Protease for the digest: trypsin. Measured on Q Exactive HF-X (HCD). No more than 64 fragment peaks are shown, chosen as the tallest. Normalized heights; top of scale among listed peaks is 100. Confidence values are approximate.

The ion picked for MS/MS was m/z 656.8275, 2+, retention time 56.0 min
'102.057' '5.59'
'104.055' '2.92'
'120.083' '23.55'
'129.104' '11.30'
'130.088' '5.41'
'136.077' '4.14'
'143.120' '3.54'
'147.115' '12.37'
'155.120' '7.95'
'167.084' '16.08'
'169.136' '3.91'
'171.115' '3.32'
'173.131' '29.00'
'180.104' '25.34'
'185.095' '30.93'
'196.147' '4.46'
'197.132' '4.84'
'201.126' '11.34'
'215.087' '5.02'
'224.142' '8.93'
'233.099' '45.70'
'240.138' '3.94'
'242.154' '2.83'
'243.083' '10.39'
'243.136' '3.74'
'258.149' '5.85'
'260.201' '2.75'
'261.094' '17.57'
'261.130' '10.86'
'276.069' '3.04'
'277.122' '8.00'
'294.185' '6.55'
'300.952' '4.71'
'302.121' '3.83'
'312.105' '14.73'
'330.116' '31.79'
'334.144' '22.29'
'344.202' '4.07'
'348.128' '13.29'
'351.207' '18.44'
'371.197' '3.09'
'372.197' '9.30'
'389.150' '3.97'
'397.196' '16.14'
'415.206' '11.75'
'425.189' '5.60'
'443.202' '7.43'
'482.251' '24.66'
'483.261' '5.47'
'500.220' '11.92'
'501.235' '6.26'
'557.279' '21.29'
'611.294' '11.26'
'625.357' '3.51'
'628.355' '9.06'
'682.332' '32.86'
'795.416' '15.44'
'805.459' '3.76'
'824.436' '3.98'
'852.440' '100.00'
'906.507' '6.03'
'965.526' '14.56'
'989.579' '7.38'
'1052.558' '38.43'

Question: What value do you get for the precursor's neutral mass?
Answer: 1311.640 Da = 2 × (m/z − 1.00728).

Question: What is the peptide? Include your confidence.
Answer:
1. EMSIGLAEMGFK, 99%

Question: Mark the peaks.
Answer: y1 +K = 147.115, y2 +F = 294.185, y3 +G = 351.207, y4 +M = 482.251, y5 +E = 611.294, y6 +A = 682.332, y7 +L = 795.416, y8 +G = 852.440, y9 +I = 965.526, y10 +S = 1052.558, b2 +EM = 261.094, b3 +S = 348.128, y1-H2O = 129.104, y1-NH3 = 130.088, b2-H2O = 243.083, b3-H2O = 330.116, b4-H2O = 443.202, b5-H2O = 500.220, a1 = 102.057, a2 = 233.099, internal IG-CO = 143.120, internal IG = 171.115, internal SI-CO = 173.131, internal SI = 201.126, internal SIG-H2O = 240.138, internal GLA = 242.154, internal SIG = 258.149, internal GLAE = 371.197, imm(M) = 104.055, imm(F) = 120.083